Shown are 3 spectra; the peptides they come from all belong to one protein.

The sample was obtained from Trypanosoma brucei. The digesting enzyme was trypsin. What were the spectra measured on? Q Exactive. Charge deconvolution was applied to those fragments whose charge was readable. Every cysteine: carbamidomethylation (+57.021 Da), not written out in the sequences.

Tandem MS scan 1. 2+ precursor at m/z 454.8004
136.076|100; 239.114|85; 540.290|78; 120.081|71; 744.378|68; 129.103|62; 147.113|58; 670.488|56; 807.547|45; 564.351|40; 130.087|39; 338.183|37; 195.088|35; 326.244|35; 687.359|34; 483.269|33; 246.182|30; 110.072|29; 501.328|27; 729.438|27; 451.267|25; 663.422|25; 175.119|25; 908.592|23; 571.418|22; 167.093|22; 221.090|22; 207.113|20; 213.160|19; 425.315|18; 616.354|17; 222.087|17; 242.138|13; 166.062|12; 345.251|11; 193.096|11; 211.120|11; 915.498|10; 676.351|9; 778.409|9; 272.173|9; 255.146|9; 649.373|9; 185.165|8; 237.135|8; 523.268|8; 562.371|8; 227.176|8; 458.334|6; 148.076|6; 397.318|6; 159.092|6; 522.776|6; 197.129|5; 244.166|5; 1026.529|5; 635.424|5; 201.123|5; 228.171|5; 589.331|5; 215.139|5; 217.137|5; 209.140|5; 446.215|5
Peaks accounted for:
  147.113 y1 +K
  246.182 y2 +V
  345.251 y3 +V
  458.334 y4 +L
  571.418 y5 +L
  670.488 y6 +V
  807.547 y7 +H
  239.114 b2 +TH
  338.183 b3 +V
  451.267 b4 +L
  564.351 b5 +L
  663.422 b6 +V
  129.103 y1-H2O
  130.087 y1-NH3
  228.171 y2-H2O
  211.120 a2
  635.424 a6
  908.592 precursor
  326.244 int. VLL
  425.315 int. VLLV
  110.072 Imm-H
Peptide call: THVLLVVK
Confidence: confident, 99%

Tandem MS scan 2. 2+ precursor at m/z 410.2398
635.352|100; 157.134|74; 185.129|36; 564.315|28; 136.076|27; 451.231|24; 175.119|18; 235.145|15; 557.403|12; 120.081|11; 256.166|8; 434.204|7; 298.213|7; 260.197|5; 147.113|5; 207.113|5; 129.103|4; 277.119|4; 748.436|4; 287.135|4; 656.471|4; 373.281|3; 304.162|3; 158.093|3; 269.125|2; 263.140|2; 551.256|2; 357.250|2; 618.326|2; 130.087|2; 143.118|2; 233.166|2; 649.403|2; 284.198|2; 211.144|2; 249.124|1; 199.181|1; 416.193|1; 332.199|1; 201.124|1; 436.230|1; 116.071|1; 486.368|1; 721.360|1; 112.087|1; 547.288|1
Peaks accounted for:
  175.119 y1 +R
  304.162 y2 +E
  451.231 y3 +F
  564.315 y4 +L
  635.352 y5 +A
  748.436 y6 +L
  185.129 b2 +AL
  256.166 b3 +A
  158.093 y1-NH3
  287.135 y2-NH3
  434.204 y3-NH3
  547.288 y4-NH3
  618.326 y5-NH3
  157.134 a2
  249.124 int. FE-CO
  277.119 int. FE
  298.213 int. LAL
  332.199 int. ALF
  112.087 Imm-R-NH3
  120.081 Imm-F
Peptide call: ALALFER
Confidence: confident, 99%

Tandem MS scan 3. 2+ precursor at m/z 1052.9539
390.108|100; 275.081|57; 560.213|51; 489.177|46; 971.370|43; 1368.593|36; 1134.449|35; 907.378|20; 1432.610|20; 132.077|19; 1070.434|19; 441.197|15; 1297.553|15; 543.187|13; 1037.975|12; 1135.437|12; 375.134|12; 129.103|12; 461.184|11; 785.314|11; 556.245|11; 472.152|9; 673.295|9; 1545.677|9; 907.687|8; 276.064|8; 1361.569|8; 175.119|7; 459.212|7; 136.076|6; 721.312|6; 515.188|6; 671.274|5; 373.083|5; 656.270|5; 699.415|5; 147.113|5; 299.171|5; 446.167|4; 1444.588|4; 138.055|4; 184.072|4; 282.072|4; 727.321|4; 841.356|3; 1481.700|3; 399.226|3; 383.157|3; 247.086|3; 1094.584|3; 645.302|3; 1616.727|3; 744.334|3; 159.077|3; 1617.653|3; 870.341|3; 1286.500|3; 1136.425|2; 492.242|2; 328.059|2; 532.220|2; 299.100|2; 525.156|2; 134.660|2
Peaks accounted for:
  147.113 y1 +K
  556.245 y4 +M(ox)FD
  671.274 y5 +D
  785.314 y6 +N
  971.370 y8 +GE
  1134.449 y9 +Y
  1361.569 y11 +NI
  1432.610 y12 +A
  1545.677 y13 +I
  1616.727 y14 +A
  275.081 b2 +NC
  390.108 b3 +D
  489.177 b4 +V
  560.213 b5 +A
  673.295 b6 +I
  744.334 b7 +A
  129.103 y1-H2O
  492.242 y4-CH4SO
  721.312 y6-CH4SO
  907.378 y8-CH4SO
  1481.700 y13-CH4SO
  373.083 b3-NH3
  472.152 b4-NH3
  543.187 b5-NH3
  656.270 b6-NH3
  841.356 b8-NH3
  247.086 a2
  461.184 a4
  532.220 a5
  645.302 a6
  276.064 int. CD
  299.171 int. IAN
  375.134 int. CDV
  399.226 int. DVAI
  446.167 int. CDVA
  136.076 Imm-Y
Peptide call: NCDVAIANIYGENDM(ox)FDK
Confidence: confident, 99%

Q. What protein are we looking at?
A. Soluble N-ethylmaleimide sensitive factor (NSF) attachment protein, putative (TB927.1.3110, Q4GYR2).

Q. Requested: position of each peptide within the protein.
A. NCDVAIANIYGENDMFDK (146-163), ALALFER (164-170), THVLLVVK (267-274).

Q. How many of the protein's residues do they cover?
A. Covered residues: 33/281 (12%).